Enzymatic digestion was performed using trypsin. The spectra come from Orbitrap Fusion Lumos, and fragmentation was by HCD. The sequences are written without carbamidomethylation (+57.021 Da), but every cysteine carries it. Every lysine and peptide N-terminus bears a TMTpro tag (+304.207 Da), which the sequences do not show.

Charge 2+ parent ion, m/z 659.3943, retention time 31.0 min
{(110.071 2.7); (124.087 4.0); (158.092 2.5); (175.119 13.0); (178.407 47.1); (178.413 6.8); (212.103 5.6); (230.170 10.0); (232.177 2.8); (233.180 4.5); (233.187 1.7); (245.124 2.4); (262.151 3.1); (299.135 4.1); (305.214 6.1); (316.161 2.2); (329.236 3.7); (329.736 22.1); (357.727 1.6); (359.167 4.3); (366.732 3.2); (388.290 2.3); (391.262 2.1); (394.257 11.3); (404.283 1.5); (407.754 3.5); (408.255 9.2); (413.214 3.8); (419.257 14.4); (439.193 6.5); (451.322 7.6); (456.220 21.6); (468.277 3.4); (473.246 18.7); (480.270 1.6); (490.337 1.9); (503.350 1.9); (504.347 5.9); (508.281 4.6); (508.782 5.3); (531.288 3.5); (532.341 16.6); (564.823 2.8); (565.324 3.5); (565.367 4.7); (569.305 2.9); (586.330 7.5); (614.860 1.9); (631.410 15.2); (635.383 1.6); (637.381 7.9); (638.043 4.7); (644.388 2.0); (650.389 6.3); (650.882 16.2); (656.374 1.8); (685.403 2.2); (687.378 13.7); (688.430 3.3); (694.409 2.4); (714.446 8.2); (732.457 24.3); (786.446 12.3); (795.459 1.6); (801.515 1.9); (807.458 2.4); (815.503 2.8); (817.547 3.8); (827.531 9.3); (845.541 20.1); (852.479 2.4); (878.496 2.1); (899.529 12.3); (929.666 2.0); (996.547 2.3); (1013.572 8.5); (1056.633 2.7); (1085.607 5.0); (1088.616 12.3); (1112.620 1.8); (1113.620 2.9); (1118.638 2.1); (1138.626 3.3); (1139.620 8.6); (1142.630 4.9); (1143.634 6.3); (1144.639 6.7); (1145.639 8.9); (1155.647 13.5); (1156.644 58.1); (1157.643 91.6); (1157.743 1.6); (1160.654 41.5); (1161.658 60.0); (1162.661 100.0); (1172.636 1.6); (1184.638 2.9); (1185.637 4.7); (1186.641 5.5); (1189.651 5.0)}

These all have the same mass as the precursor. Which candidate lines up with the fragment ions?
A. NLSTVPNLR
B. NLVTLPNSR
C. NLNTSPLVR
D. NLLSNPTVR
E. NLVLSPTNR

B: NLVTLPNSR.

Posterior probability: 99%
Peak assignments: 158.092 (y1-NH3), 175.119 (y1), 245.124 (y2-NH3), 262.151 (y2), 299.135 (int. PNS), 305.214 (intact tag), 359.167 (y3-NH3), 391.262 (a1), 419.257 (b1), 456.220 (y4-NH3), 473.246 (y4), 504.347 (a2), 532.341 (b2), 569.305 (y5-NH3), 586.330 (y5), 631.410 (b3), 650.389 (prec-H2O++), 650.882 (prec-NH3++), 687.378 (y6), 714.446 (b4-H2O), 732.457 (b4), 786.446 (y7), 817.547 (a5), 827.531 (b5-H2O), 845.541 (b5), 899.529 (y8), 1056.633 (b7)